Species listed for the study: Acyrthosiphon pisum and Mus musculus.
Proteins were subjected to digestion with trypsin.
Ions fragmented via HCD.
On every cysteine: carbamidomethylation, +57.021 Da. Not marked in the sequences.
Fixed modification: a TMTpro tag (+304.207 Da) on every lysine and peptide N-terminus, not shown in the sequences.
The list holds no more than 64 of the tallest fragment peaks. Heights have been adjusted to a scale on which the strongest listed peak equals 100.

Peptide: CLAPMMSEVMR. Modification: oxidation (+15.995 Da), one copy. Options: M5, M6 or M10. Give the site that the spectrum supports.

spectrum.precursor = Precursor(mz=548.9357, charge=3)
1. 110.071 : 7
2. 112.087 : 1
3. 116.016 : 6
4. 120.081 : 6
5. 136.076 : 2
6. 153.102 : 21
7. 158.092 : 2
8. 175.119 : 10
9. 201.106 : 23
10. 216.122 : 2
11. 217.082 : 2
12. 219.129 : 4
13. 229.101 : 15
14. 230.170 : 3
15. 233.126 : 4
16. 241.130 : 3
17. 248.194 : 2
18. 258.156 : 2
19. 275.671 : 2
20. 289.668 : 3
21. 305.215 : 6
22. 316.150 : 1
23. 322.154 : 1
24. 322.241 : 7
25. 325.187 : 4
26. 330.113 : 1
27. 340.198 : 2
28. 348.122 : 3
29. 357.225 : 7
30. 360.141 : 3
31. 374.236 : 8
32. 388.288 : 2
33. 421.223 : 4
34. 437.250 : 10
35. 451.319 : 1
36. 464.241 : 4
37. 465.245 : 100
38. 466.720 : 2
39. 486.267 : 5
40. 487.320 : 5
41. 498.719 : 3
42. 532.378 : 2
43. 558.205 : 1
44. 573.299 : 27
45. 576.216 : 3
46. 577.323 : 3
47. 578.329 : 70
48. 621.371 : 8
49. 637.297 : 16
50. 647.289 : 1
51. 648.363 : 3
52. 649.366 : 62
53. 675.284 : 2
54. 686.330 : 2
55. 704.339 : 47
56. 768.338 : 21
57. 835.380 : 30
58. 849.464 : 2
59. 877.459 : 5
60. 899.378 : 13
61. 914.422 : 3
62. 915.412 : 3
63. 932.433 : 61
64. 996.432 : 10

A fit to y2 at 322.154, y3 at 421.223 and y5 at 637.297 is obtained with M10 and not with M6. The signal assigned to y5 at 637.297, y6 at 768.338 and b5 at 877.459 is compatible with M10 and not with M5. Site: M10. Peptide: CLAPMMSEVM(ox)R.

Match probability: 0.99
Peak identities:
- 112.087: immonium R-NH3
- 158.092: y1-NH3
- 175.119: y1
- 201.106: PM-CO internal
- 217.082: SE internal
- 229.101: PM internal
- 258.156: y2-CH4SO
- 305.215: intact tag
- 316.150: SEV internal
- 322.154: y2
- 330.113: MSE-H2O internal
- 348.122: MSE internal
- 357.225: y3-CH4SO
- 360.141: PMM internal
- 421.223: y3
- 437.250: a1
- 465.245: b1
- 466.720: y8-CH4SO²⁺
- 486.267: y4-CH4SO
- 498.719: y8²⁺
- 573.299: y5-CH4SO
- 576.216: PMMSE internal
- 578.329: b2
- 621.371: a3
- 637.297: y5
- 649.366: b3
- 675.284: PMMSEV internal
- 704.339: y6-CH4SO
- 768.338: y6
- 835.380: y7-CH4SO
- 849.464: a5
- 877.459: b5
- 899.378: y7
- 932.433: y8-CH4SO
- 996.432: y8